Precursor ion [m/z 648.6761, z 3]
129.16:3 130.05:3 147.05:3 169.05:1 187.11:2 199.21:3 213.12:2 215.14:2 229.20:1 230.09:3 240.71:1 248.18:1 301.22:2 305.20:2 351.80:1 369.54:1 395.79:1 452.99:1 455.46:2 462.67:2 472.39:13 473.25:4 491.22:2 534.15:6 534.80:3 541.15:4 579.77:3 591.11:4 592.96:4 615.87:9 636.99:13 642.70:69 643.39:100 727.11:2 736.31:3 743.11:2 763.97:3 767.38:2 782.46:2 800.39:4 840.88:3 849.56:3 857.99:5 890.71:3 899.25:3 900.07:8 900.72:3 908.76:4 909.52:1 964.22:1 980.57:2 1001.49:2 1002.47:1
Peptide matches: {"QTDEERLELRQQIGTK": 0.99}
Chemical formula: C80H138N26O30; Calculated mass: 1943.0072 Da; Explained intensity: 33%; Cleavages seen: 6 of 15; From protein: Phosphatase and actin regulator 1 (Phactr1, Q2M3X8); Position in protein: 446-461; Species: Mus musculus; Residues whose order the peaks leave open: E4-E8, L9-Q12, I13-T15
Annotated peaks: 129.16 (y1-H2O), 130.05 (y1-NH3), 147.05 (y1), 472.39 (y8++), 642.70 (p-H2O+++), 763.97 (b12++), 800.39 (y13++), 857.99 (y14++), 908.76 (y15++), 1001.49 (b8), 1002.47 (b8 isotope)

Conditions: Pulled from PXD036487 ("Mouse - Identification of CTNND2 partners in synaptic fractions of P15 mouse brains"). Derived from Mus musculus. Conditions of this sample: strain: Swiss; material: brain synaptic membrane fraction; time: postnatal day 15. Enzyme used for proteolysis: trypsin. MS instrument: Orbitrap Fusion | fragmentation: HCD. Fragment masses are of low resolution, good to about 0.5 m/z.